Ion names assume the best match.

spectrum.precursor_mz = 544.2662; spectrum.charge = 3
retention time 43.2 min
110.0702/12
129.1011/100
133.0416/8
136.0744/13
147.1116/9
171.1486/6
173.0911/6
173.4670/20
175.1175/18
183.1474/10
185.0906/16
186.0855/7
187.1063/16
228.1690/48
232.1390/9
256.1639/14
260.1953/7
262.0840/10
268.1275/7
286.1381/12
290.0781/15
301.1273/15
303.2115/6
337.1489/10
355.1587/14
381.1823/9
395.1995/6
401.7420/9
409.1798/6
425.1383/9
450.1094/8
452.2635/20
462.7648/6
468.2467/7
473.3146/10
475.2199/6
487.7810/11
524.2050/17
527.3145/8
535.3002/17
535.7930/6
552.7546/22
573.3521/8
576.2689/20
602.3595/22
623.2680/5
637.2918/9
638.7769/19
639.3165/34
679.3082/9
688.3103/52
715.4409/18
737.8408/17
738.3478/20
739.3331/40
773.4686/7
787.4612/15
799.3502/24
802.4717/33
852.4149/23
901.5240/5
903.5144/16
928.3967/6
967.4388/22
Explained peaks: y1 at 175.12; y2 at 232.14; y4 at 475.22; y5 at 576.27; y6 at 739.33; y7 at 852.41; y8 at 967.44; y9++ at 552.75; y11++ at 638.78; y12++ at 688.31; y13++ at 737.84; b2 at 256.16; y12-H2O++ at 679.31; b7-H2O++ at 381.18; a1 at 129.10; a2 at 228.17; int VGDH at 409.18; int GDHD at 425.14; imm H at 110.07; imm Y at 136.07; y13++ isotope at 738.35
Likeliest peptide: [Carbamidomethyl]-VVVGDHDIYTNEGR [0.80]
Precursor neutral mass: 1629.777 Da

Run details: Biological source: Labeo rohita. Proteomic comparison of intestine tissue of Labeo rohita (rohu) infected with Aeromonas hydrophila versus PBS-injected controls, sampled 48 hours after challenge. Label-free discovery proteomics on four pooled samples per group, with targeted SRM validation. Sample conditions: material: intestine tissue; treatment: vehicle (PBS injection); time: 48 hours post infection. Proteins were subjected to digestion with trypsin. Peptides were fragmented with HCD and the spectra were recorded on Orbitrap Fusion.